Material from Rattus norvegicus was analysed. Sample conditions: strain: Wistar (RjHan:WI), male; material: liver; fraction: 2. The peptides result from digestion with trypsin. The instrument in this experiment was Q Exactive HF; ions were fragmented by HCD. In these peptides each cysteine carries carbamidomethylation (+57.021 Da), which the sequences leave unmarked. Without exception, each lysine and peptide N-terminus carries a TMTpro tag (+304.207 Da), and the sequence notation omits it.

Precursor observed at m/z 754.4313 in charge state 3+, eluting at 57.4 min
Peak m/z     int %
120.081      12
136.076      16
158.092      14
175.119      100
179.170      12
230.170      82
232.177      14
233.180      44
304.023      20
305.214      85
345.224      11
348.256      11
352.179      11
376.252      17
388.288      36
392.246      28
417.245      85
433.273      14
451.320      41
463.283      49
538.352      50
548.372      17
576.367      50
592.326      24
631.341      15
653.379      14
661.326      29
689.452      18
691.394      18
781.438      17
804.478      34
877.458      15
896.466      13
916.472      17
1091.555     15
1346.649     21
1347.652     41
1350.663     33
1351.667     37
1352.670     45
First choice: SALIDEKDQDSK
Reliability: near certain
Runners-up: none in contention
Modifications: only the fixed ones | Calculated monoisotopic mass: 2260.2732 Da | Precursor error: -0.5 ppm | Bonds covered: 10 of 11 | Protein: Glutaredoxin-related protein 5, mitochondrial (Glrx5, D4ADD7) | Precursor neutral mass: 2260.272 Da
Assigned peaks: 451.320 is y1, 538.352 is y2, 653.379 is y3, 781.438 is y4, 896.466 is y5, 392.246 is b1, 463.283 is b2, 576.367 is b3, 689.452 is b4, 804.478 is b5, 548.372 is a3, 305.214 is cleaved tag